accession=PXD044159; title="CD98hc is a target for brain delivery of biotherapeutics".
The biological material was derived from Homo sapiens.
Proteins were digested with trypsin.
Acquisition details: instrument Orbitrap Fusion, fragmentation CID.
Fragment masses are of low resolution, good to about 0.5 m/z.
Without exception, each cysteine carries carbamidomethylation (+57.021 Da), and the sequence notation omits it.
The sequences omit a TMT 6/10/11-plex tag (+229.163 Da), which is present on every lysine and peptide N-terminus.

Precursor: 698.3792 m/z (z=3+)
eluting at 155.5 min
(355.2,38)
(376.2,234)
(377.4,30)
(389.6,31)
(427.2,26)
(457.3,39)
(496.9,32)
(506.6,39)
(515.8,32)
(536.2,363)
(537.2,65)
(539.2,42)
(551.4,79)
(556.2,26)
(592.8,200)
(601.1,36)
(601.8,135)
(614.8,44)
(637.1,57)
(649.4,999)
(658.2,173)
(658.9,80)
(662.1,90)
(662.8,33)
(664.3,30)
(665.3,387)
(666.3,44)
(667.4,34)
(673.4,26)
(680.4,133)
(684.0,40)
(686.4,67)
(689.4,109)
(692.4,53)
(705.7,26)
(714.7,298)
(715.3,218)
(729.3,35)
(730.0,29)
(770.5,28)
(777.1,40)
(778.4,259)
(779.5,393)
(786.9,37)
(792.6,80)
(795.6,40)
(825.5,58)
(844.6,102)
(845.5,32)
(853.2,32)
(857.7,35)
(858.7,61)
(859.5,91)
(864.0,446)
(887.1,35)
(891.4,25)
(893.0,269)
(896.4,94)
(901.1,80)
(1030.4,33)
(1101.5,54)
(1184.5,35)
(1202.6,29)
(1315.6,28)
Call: LQDEDTVATLLECK
Match confidence: 99%
Other contenders: -
Modified residues: only the fixed ones
Calculated monoisotopic mass: 2092.1128 Da
Precursor mass error: +1.4 ppm
Share of listed intensity explained: 62%
Protein: 2',3'-cyclic-nucleotide 3'-phosphodiesterase (CNP, P09543)
Protein's organism: Homo sapiens
Termini: one end was not made by the enzyme
Order not fixed by the main ion series: L1-E4, D5-V7
Ions assigned: 376.2 y1, 377.4 y1 isotope, 389.6 y4(2+), 515.8 b7(2+), 536.2 y2, 537.2 y2 isotope, 551.4 b8(2+), 592.8 b9-H2O(2+), 601.8 b9(2+), 649.4 b10-H2O(2+), 658.2 b10(2+), 665.3 y3, 666.3 y3 isotope, 714.7 b11(2+), 715.3 b4, 778.4 y4, 779.5 b12(2+), 859.5 b13(2+), 891.4 y5, 1030.4 b7, 1101.5 b8, 1184.5 b9-H2O, 1202.6 b9, 1315.6 b10